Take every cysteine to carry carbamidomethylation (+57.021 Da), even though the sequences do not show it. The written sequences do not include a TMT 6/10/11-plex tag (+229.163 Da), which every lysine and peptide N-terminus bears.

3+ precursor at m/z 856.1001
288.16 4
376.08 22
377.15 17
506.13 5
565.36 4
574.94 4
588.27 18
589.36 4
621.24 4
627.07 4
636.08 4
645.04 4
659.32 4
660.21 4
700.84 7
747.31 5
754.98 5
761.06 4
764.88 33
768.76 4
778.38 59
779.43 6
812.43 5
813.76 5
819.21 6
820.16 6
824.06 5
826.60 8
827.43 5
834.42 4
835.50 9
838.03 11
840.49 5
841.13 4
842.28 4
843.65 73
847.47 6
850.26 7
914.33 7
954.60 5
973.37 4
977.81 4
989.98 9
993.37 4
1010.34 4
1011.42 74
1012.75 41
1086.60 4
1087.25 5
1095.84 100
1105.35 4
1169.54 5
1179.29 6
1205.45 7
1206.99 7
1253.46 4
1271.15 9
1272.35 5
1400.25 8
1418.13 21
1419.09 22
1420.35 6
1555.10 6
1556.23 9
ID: FPFGSSCTGTFHPAPSAPDK - 99%
Chemical formula: C111[13C]8H174N26[15N]2O33S | Theoretical neutral mass: 2565.2728 Da | Precursor error: +2.2 ppm | Share of listed intensity explained: 55% | Bonds covered: 8 of 19 | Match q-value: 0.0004 | Organism: Mus musculus | Neutral mass: 2565.278 Da
Fragment ions:
288.16 4 ?
376.08 22 y1+
377.15 17 ?
506.13 5 ?
565.36 4 ?
574.94 4 y9++
588.27 18 y3+
589.36 4 y3+ 13C
621.24 4 b3+
627.07 4 ?
636.08 4 ?
645.04 4 ?
659.32 4 y4+
660.21 4 ?
700.84 7 b11-H2O++
747.31 5 b5-H2O+
754.98 5 ?
761.06 4 ?
764.88 33 ?
768.76 4 ?
778.38 59 b12++ or y13++
779.43 6 ?
812.43 5 ?
813.76 5 ?
819.21 6 ?
820.16 6 ?
824.06 5 ?
826.60 8 b13++ or y6-NH3+
827.43 5 ?
834.42 4 b6-H2O+
835.50 9 ?
838.03 11 ?
840.49 5 ?
841.13 4 ?
842.28 4 ?
843.65 73 y6+
847.47 6 ?
850.26 7 p-H2O+++
914.33 7 y7+
954.60 5 b16++
973.37 4 y17++
977.81 4 ?
989.98 9 b17++
993.37 4 ?
1010.34 4 ?
1011.42 74 y8+
1012.75 41 ?
1086.60 4 ?
1087.25 5 ?
1095.84 100 b19++ or y19++
1105.35 4 ?
1169.54 5 ?
1179.29 6 ?
1205.45 7 ?
1206.99 7 ?
1253.46 4 b10-H2O+
1271.15 9 ?
1272.35 5 ?
1400.25 8 ?
1418.13 21 ?
1419.09 22 ?
1420.35 6 ?
1555.10 6 ?
1556.23 9 ?

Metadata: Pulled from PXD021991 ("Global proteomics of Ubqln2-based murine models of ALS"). Species in the dataset: Homo sapiens and Mus musculus. The sample: material: hippocampus; tmt channels: Ubqln2 knockout and wild type littermates mixed; method: TMT10-plex SPS-MS3, Orbitrap Fusion; fraction: 5. For digestion, trypsin was used. Fragmentation was done with CID. The fragment scans are low resolution (about ±0.5 m/z).